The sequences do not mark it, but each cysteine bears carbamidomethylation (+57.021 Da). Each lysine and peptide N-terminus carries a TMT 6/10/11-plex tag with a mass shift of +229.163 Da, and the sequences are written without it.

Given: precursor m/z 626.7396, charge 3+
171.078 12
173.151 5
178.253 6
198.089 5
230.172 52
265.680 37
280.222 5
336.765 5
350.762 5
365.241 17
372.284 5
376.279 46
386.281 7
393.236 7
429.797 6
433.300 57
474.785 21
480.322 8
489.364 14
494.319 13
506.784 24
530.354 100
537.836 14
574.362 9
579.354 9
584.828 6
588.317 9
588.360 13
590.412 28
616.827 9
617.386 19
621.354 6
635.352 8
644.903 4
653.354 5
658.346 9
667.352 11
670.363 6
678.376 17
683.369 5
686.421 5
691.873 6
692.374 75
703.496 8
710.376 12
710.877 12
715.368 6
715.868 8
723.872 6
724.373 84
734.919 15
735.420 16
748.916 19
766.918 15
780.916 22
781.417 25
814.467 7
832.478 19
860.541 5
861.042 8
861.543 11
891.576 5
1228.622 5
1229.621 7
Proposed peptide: KLASESTITLK - firm
Modified residues: only the fixed ones; Calculated monoisotopic mass: 1877.1806 Da; Explained intensity: 22%; Bond coverage: 9 of 10; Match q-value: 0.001; Species: Desulfitobacterium hafniense; Stretches of unproven order: K1-L2
Explained peaks: 230.172 is tag ion | 350.762 is b2^2+ | 376.279 is y1 | 386.281 is b3^2+ | 429.797 is b4^2+ | 489.364 is y2 | 494.319 is b5^2+ | 537.836 is b6^2+ | 579.354 is b7-H2O^2+ | 588.360 is b7^2+ | 590.412 is y3 | 644.903 is b8^2+ | 686.421 is b9-H2O^2+ | 703.496 is y4 | 891.576 is y6

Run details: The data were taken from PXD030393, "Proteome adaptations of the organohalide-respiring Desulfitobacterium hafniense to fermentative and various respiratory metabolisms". The sample comes from Desulfitobacterium hafniense DCB-2. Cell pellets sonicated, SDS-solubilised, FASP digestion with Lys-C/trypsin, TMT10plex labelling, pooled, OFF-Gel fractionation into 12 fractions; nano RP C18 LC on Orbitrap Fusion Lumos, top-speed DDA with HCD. Recorded for this sample: strain: DCB-2; material: cells; extract: OFF-Gel peptide fraction; fraction: 11. Protease: trypsin. Fragment spectra were generated by HCD and measured on Orbitrap Fusion Lumos.